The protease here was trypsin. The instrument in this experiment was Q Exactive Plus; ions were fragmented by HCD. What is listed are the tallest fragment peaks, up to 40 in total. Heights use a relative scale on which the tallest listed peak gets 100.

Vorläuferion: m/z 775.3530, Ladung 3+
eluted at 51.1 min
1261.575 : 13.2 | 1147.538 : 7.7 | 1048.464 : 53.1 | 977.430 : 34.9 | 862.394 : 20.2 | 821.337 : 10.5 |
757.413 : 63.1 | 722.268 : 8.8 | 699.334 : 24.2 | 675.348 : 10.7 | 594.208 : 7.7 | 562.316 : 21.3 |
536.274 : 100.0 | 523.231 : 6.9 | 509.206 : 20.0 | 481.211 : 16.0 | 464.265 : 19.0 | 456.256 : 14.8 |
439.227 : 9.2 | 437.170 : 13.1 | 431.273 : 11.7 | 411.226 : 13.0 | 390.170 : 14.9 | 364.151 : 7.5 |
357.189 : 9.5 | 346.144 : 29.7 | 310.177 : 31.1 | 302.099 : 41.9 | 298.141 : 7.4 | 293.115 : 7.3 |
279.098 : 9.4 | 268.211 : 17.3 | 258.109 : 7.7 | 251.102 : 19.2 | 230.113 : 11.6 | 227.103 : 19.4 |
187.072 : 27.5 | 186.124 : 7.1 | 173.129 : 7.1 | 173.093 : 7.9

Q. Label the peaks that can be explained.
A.
- 187.072: b2
- 227.103: int(PE)
- 230.113: int(EQ-CO)
- 251.102: int(DY-CO)
- 258.109: int(EQ)
- 279.098: int(DY)
- 293.115: int(YE)
- 302.099: b3
- 310.177: y2
- 357.189: int(K[GG]N)
- 390.170: int(YPE)
- 439.227: y3
- 456.256: int(VK[GG]N)
- 523.231: b8-H2O 2+
- 536.274: y4
- 594.208: b5
- 699.334: y5
- 722.268: b6
- 821.337: b7
- 862.394: y6
- 977.430: y7
- 1048.464: y8
- 1147.538: y9
- 1261.575: y10

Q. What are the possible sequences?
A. ADDYEQVK[GG]NVADYYPEYK 0.99

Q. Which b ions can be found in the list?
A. b2, b3, b5, b6 and b7.

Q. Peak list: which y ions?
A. y2, y3, y4, y5, y6, y7, y8, y9 and y10.

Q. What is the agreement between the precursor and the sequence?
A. The m/z should be 775.3500 in theory, so the error is +3.9 ppm.

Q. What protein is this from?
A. V-type proton ATPase subunit d 1 (ATP6V0D1, P61421), residues 258 to 275.